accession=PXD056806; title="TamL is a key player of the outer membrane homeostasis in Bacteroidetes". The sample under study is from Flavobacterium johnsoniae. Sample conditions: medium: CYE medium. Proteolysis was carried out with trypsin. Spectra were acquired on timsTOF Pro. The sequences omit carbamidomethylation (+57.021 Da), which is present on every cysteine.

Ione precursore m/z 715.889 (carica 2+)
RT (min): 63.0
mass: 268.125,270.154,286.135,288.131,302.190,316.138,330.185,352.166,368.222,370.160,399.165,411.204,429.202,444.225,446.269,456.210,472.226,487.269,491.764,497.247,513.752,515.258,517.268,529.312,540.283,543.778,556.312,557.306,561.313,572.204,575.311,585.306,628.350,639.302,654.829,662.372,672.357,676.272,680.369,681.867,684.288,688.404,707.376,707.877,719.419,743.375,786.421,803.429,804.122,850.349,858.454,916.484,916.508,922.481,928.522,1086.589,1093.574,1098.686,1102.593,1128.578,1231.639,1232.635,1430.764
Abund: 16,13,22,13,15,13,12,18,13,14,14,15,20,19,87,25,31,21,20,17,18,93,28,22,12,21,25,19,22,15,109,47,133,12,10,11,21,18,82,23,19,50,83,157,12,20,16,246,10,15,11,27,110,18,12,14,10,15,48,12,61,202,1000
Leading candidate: AKEWLDIETGLR
ID confidence: 99%
Other candidates: none
Modified residues: none | Calculated monoisotopic mass: 1429.7565 Da | From protein: TonB-dependent receptor, plug (Fjoh_3092, A5FFB9) | Organism: Flavobacterium johnsoniae | Observed mass: 1429.763 Da | Stretches of unproven order: G10-R12
Identified fragments: 446.269 = y4, 575.311 = y5, 688.404 = y6, 803.429 = y7, 916.508 = y8, 1102.593 = y9, 1231.639 = y10, 680.369 = y11²⁺, 515.258 = b4, 628.350 = b5, 743.375 = b6, 543.778 = b9²⁺, 557.306 = y5-H2O, 497.247 = b4-H2O, 487.269 = a4, 707.376 = precursor-NH3²⁺, 1430.764 = precursor, 444.225 = int. KEW